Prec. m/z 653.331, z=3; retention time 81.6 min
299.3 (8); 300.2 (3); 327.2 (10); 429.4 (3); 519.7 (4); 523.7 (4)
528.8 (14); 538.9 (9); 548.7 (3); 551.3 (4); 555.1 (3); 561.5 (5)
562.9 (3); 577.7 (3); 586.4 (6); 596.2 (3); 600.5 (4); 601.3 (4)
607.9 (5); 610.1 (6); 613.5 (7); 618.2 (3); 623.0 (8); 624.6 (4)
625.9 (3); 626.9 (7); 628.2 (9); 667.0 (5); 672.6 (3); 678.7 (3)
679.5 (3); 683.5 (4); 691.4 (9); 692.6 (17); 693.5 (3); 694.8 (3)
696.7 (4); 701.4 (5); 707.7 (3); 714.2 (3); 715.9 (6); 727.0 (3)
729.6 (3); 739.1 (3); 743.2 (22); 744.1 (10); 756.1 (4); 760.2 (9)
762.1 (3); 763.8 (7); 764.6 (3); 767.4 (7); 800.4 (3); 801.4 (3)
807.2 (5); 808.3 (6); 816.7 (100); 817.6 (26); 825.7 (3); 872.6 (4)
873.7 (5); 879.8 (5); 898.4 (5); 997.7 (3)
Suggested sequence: YYFTIVDTPGHRDFVK, 0.99
Mods: none
Species: Haloferax volcanii
Observed mass: 1956.971 Da
Order taken from the database: I5-D7, T8-G10, H11-K16
Fragment ions: 801.4 [y6]; 528.8 [y9++]; 692.6 [y12++]; 743.2 [y13++]; 816.7 [y14++]; 327.2 [b2]

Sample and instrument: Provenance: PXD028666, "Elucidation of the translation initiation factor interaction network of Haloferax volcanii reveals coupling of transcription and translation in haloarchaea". Biological source: Haloferax volcanii. The sample: material: cytoplasmic extract, nickel affinity eluate; extract: His6-tag co-affinity isolation, tryptic digest. Peptides were produced with trypsin as the protease. For these measurements the instrument was LTQ Orbitrap Velos and fragmentation was done by CID. Fragment masses are of low resolution, good to about 0.5 m/z.